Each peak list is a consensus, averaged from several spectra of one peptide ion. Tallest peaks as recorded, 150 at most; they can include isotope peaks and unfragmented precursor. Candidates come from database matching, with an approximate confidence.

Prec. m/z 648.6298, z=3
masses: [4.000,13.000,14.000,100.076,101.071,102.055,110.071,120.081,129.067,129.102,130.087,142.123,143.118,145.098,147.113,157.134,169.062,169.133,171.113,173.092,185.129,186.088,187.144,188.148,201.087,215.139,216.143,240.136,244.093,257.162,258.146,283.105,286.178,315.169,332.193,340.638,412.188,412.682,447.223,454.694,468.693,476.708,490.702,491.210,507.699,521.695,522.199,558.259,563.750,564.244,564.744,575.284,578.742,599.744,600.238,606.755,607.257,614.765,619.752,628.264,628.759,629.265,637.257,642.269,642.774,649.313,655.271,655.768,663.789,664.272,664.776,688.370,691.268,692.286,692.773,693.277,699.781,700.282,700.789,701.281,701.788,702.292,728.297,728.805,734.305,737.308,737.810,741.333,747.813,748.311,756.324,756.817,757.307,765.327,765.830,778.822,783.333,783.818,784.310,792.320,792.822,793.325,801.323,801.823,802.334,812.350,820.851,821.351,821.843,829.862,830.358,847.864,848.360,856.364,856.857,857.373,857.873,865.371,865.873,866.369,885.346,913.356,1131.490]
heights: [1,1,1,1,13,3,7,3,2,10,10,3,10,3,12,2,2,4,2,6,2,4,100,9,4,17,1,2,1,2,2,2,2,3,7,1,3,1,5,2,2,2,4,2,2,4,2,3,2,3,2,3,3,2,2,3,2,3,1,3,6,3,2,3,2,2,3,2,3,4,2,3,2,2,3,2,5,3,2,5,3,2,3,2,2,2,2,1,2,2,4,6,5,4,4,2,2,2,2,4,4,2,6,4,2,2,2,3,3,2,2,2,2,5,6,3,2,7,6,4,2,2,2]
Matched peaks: [(101.071, "imm. Q"), (102.055, "imm. E"), (120.081, "imm. F"), (129.102, "y1-H2O"), (130.087, "y1-NH3"), (147.113, "y1"), (157.134, "int(LA-CO)"), (173.092, "int(AE-CO)"), (185.129, "int(LA)"), (186.088, "int(GQ)"), (187.144, "a2"), (188.148, "a2 isotope"), (201.087, "int(AE)"), (215.139, "b2"), (216.143, "b2 isotope"), (244.093, "int(QD)"), (257.162, "y2-H2O"), (258.146, "y2-NH3"), (286.178, "b3"), (315.169, "y3-NH3"), (332.193, "y3"), (447.223, "y4"), (558.259, "y5-NH3"), (575.284, "y5"), (606.755, "y10-H2O(2+)"), (607.257, "y10-H2O(2+) isotope"), (663.789, "y11-H2O(2+)"), (664.272, "y11-NH3(2+)"), (664.776, "y11-NH3(2+) isotope"), (688.370, "y6"), (728.297, "y12-NH3(2+)"), (728.805, "y12-NH3(2+) isotope"), (756.324, "y13-H2O(2+)"), (756.817, "y13-NH3(2+)"), (757.307, "y13-NH3(2+) isotope"), (765.327, "y13(2+)"), (765.830, "y13(2+) isotope"), (820.851, "y14-H2O(2+)"), (821.351, "y14-NH3(2+)"), (821.843, "y14-NH3(2+) isotope"), (829.862, "y14(2+)"), (830.358, "y14(2+) isotope"), (856.364, "y15-H2O(2+)"), (856.857, "y15-NH3(2+)"), (857.373, "y15-NH3(2+) isotope"), (857.873, "y15-NH3(2+) 2nd isotope"), (865.371, "y15(2+)"), (865.873, "y15(2+) isotope"), (866.369, "y15(2+) 2nd isotope"), (1131.490, "y9")]
Potential peptides:
- TLAEGQNVEFEIQDGQK with a potassium ion in place of a proton (+37.956 Da) (unlocalised) 99%

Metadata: Origin (species): Escherichia coli. Which fragmentation method? HCD.